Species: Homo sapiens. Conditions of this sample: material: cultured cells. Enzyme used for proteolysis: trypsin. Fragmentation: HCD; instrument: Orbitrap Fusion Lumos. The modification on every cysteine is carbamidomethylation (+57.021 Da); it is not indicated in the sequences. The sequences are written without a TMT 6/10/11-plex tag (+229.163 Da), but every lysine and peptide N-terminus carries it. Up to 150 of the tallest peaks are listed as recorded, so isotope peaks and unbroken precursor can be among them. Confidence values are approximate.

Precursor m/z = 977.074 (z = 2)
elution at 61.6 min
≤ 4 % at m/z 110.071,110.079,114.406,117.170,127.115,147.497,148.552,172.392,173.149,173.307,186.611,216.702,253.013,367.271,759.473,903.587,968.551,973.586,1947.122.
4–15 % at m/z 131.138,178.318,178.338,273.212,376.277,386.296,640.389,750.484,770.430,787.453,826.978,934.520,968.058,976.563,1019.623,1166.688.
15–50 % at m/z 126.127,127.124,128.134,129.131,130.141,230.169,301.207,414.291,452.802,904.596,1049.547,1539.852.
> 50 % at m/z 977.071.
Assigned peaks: 376.277 = y1 +K | 904.596 = y4 +GKN | 1019.623 = y5 +N[Deamidated] | 1166.688 = y6 +F | 1539.852 = y9 +PEF | 770.430 = y9++ | 826.978 = y10++ +L | 301.207 = b1 +A | 414.291 = b2 +L | 640.389 = b4 +PE | 787.453 = b5 +F | 934.520 = b6 +F | 1049.547 = b7 +N[Deamidated] | 273.212 = a1 | 386.296 = a2 | 968.058 = prec-H2O++ | 977.071 = prec++ | 230.169 = intact tag | 126.127 = reporter | 127.124 = reporter | 128.134 = reporter | 129.131 = reporter | 130.141 = reporter | 131.138 = reporter | 968.551 = prec-H2O++ M+1
Top candidate: ALPEFFN[Deamidated]GKNK
P(correct): 99%
Modified residues: deamidation on N7
Chemical formula: C83[13C]12H148N17[15N]3O23
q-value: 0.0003
Neutral mass: 1952.133 Da